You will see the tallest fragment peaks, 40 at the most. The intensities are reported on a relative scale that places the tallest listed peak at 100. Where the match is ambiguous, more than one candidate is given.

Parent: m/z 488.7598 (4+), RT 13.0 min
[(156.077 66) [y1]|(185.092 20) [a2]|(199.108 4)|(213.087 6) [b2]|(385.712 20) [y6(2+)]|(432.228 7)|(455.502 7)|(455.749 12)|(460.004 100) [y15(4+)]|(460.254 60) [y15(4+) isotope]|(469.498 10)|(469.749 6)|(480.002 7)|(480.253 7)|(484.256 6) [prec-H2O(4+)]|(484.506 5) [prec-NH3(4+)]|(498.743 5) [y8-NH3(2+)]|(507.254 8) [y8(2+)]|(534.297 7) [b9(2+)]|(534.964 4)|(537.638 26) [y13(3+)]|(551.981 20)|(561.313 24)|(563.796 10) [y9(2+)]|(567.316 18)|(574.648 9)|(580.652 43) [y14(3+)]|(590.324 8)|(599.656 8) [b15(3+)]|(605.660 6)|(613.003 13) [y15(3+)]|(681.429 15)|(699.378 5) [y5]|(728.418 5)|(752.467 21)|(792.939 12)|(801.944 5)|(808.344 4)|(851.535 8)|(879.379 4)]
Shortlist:
  DPETRVKIQDAHRLHH [99%]
Calculated monoisotopic mass: 1951.0136 Da
Mass error: -1.8 ppm
Share of listed intensity explained: 65%
Backbone bonds with an ion: 9 of 15
Organism: Homo sapiens

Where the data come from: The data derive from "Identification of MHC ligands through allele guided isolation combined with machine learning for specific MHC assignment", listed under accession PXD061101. The sample originates from Homo sapiens. A protease was not used on the sample before the peptides were measured. Which instrument and fragmentation? Q Exactive and HCD.